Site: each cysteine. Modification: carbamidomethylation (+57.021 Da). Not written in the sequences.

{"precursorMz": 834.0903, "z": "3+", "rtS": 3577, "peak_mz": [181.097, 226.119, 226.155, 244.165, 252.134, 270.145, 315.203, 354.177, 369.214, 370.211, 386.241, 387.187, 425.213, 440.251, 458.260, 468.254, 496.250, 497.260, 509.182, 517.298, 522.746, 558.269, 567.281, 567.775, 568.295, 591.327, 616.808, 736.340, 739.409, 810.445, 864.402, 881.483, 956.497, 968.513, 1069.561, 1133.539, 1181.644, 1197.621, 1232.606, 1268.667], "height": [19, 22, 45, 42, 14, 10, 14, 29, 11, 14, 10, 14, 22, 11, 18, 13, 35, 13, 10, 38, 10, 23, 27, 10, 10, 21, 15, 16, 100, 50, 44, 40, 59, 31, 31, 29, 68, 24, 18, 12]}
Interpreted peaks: {"739.409": "y7", "810.445": "y8", "226.155": "y2-H2O", "864.402": "b7", "244.165": "y2", "881.483": "y9", "496.250": "PQQAA internal", "968.513": "y10", "1069.561": "y11", "1133.539": "b10", "354.177": "PQQ internal", "567.281": "b10(2+)", "1197.621": "y13", "558.269": "b10-H2O(2+)", "226.119": "QP internal", "425.213": "APQQ internal", "1232.606": "b11", "736.340": "b6", "616.808": "b11(2+)", "252.134": "PTA-H2O internal", "370.211": "y7(2+)", "315.203": "y3", "1268.667": "y14", "440.251": "PTAVA internal", "369.214": "y4-NH3", "270.145": "PTA internal", "509.182": "CGYQ internal", "522.746": "b9-H2O(2+)", "386.241": "y4"}
Leading candidate: KQVCGYQPTAVAGATSAAPQQAAPK [almost certain, 99%]
Calculated monoisotopic mass: 2499.2540 Da | Precursor mass error: -2.0 ppm | Cleavages seen: 13 of 24 | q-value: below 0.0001 | Protein: Sporulation related protein (SPO2925, Q5LPC3) | Taxon: Ruegeria pomeroyi | Order not fixed by the main ion series: K1-Y6, P8-A10, G13-A14, P19-Q21, P24-K25

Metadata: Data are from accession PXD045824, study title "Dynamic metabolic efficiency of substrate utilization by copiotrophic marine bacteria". Species in the dataset: Alteromonas macleodii and Ruegeria pomeroyi DSS-3. Sample conditions: strain: DSS-3; material: cells; medium: acetate. Cleaved with trypsin. Instrument | Orbitrap Fusion.